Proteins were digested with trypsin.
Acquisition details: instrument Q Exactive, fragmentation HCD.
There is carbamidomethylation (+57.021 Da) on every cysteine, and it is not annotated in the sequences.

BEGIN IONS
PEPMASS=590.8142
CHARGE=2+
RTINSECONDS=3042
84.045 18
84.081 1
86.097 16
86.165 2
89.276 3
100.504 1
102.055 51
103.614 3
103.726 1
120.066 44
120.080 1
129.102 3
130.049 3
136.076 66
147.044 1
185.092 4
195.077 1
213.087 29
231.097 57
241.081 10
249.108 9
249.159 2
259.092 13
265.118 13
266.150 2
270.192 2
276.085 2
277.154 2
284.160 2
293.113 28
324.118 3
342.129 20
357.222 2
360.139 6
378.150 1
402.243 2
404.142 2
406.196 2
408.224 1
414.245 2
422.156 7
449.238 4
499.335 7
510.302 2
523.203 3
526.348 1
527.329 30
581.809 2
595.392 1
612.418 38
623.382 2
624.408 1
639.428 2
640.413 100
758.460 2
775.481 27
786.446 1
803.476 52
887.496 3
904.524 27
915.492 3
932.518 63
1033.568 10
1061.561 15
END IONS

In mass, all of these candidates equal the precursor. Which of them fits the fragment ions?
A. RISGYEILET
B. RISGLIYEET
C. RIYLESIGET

Answer: B
Matched b and y fragment ions: 7 for A, 12 for B and 5 for C.

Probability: 99%
Marked peaks:
- y1, 120.066
- y2, 249.108
- y3, 378.150
- b2, 270.192
- b3, 357.222
- b4, 414.245
- b5, 527.329
- b6, 640.413
- b7, 803.476
- b7^2, 402.243
- b8, 932.518
- b9, 1061.561
- y1-H2O, 102.055
- y2-H2O, 231.097
- y3-H2O, 360.139
- y4-H2O, 523.203
- b5-NH3, 510.302
- b6-NH3, 623.382
- b7-NH3, 786.446
- b8-NH3, 915.492
- a5, 499.335
- a6, 612.418
- a7, 775.481
- a8, 904.524
- a9, 1033.568
- p-H2O^2, 581.809
- EE-H2O internal, 241.081
- IY-CO internal, 249.159
- EE internal, 259.092
- YE-CO internal, 265.118
- IY internal, 277.154
- YE internal, 293.113
- YEE-H2O internal, 404.142
- IYE internal, 406.196
- YEE internal, 422.156
- immonium E-H2O, 84.045
- immonium L/I, 86.097
- immonium Y, 136.076